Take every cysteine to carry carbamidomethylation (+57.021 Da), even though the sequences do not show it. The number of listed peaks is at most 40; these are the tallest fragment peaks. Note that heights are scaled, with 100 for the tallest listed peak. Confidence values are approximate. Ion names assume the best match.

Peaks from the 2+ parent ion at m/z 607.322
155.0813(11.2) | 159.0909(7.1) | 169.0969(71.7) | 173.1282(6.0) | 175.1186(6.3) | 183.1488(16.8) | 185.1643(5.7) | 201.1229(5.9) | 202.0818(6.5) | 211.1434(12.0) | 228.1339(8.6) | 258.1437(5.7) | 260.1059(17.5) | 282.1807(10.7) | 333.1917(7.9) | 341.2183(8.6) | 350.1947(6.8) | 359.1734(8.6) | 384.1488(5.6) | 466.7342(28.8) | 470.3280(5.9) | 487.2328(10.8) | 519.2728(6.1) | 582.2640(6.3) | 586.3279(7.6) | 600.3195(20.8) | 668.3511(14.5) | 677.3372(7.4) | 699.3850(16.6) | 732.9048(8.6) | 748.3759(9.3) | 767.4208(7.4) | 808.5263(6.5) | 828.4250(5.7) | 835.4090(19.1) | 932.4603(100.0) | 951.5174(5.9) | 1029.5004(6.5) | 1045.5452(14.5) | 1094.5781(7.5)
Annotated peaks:
333.1917  y2 +WK
519.2728  y3 +W
677.3372  y5 +AS
748.3759  y6 +A
835.4090  y7 +S
932.4603  y8 +P
466.7342  y8^2
1045.5452  y9 +L
169.0969  b2 +AP
282.1807  b3 +L
183.1488  internal PL-CO
211.1434  internal PL
159.0909  W immonium
Best candidate: APLPSAASWWK - confident, 99%
Formula: C59H84N14O14
Intensity explained: 57%
Backbone bonds with an ion: 7 of 10
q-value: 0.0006
From protein: Protein EXORDIUM-like 2 (LOC104213159, A0A1U7V7E4)
Residues: 81-91

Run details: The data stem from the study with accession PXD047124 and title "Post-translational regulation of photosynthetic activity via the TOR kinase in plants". Source organism: Nicotiana benthamiana. Sample conditions: material: leaf; treatment: AZD-8055 (TOR inhibitor); dose: 10 µM. The peptides come from proteins digested with trypsin. The mass spectrometer used was Q Exactive, with HCD as the fragmentation method.